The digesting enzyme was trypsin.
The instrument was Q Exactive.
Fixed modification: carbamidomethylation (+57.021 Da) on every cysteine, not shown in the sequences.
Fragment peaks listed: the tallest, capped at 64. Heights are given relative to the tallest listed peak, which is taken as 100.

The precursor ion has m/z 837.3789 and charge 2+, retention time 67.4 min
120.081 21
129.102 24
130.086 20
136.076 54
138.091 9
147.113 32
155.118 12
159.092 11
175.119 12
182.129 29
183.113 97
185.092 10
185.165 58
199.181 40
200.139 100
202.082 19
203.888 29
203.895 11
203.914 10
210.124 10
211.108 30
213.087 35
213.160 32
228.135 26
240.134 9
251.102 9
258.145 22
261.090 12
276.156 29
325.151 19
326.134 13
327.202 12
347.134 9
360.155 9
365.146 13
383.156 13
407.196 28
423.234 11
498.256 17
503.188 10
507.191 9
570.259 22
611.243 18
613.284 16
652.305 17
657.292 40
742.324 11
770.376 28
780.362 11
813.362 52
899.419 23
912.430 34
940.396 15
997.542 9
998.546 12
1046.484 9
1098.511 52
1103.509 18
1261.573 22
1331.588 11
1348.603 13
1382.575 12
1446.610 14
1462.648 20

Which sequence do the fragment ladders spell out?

The precursor sits at m/z 837.3789 with charge 2+, so the neutral mass is 1672.743 Da.

Stepping through the y ions from the C-terminus, beginning from water plus a proton (19.018):
y1 147.113: +128.095 = K
y2 276.156: +129.043 = E
y3 407.196: +131.040 = M
y4 570.259: +163.063 = Y
y5 657.292: +87.033 = S
y6 770.376: +113.084 = L/I
y7 899.419: +129.043 = E
y8 1046.484: +147.065 = F
y9 1103.509: +57.025 = G
y 1331.588: +228.079 = tentatively M + P, or N + N, order unknown
y 1446.610: +115.022 = D
From the final y ion to the full peptide (MH+): 227.14 = tentatively A + R, or L/I + N, or Q + V, order unknown

Reading, N- to C-terminus: <gap 227.14>D<gap 228.079>GFELSYMEK (unresolved stretches are given as masses). Mass does not tell L from I, so L stands for either.

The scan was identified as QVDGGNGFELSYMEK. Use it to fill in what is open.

- QV: calculated 227.127, observed 227.14
- GGN: calculated 228.086, observed 228.079
Calculated mass 1672.740 Da; observed 1672.743 Da.

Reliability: almost certain, 99%
Peak assignments: 200.139 = a2; 136.076 = imm(Y); 657.292 = y5; 147.113 = y1; 211.108 = b2-NH3; 276.156 = y2; 407.196 = y3; 770.376 = y6; 228.135 = b2; 129.102 = y1-H2O; 899.419 = y7; 258.145 = y2-H2O; 570.259 = y4; 120.081 = imm(F); 130.086 = y1-NH3; 325.151 = b3-H2O; 1103.509 = y9; 611.243 = b7-NH3; 1446.610 = y13; 326.134 = b3-NH3; 383.156 = b4-NH3; 261.090 = internal-ME; 1331.588 = y12; 210.124 = b2-H2O; 1046.484 = y8; 251.102 = internal-SY
Further peaks fit a co-eluting peptide: IIPDFM(ox)CQGGDFTR, charge 2, m/z 836.88; its peaks: 175.119 = y1; 423.234 = y3; 652.305 = y6; 780.362 = y7; 940.396 = y8